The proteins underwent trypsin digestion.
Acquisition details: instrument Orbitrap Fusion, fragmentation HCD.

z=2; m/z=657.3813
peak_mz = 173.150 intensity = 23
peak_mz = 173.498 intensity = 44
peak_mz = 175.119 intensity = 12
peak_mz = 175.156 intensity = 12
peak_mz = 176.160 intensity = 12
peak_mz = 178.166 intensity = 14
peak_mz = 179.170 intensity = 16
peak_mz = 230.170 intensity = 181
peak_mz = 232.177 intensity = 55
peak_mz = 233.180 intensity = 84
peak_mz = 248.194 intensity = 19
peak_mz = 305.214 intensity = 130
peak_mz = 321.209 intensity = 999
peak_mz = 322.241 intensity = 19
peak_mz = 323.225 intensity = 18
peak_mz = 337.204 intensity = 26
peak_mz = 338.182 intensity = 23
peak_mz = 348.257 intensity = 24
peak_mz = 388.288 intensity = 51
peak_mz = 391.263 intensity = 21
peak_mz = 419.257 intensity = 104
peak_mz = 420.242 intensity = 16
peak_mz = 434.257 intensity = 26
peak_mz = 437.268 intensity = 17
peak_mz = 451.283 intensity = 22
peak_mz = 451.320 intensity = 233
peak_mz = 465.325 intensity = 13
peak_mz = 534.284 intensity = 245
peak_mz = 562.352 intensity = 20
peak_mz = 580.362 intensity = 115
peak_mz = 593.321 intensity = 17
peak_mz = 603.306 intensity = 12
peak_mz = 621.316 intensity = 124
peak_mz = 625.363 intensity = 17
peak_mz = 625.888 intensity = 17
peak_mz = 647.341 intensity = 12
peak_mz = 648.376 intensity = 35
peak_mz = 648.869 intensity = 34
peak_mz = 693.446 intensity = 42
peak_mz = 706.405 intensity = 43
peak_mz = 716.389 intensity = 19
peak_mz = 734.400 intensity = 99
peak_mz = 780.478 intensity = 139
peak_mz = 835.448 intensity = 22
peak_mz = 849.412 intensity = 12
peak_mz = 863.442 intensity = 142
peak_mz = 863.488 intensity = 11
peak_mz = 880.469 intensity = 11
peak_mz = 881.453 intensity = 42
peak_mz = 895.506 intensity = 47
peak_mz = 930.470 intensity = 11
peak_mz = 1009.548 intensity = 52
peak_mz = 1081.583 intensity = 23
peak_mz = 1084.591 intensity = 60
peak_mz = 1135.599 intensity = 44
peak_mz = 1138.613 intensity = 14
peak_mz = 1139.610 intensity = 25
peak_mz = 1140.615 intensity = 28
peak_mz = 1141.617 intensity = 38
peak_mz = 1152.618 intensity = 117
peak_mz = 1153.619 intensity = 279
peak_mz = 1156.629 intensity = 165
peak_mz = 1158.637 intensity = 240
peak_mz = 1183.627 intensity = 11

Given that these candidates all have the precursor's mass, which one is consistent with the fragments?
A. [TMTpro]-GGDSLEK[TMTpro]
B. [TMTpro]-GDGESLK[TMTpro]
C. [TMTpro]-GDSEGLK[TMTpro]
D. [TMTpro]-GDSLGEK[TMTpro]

Chosen: A ([TMTpro]-GGDSLEK[TMTpro]). Matching b and y ions: 10 for A, 5 for B, 3 for C and 5 for D.

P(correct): 95%
Assigned peaks:
mz,ion
534.284,b_3+
451.320,y_1+
863.442,b_6+
780.478,y_4+
305.214,intact tag
621.316,b_4+
580.362,y_2+
419.257,b_2+
734.400,b_5+
895.506,y_5+
706.405,a_5+
693.446,y_3+
648.376,p-H2O++
648.869,p-NH3++
835.448,a_6+
391.263,a_2+
562.352,y_2-H2O+
716.389,b_5-H2O+
593.321,a_4+
603.306,b_4-H2O+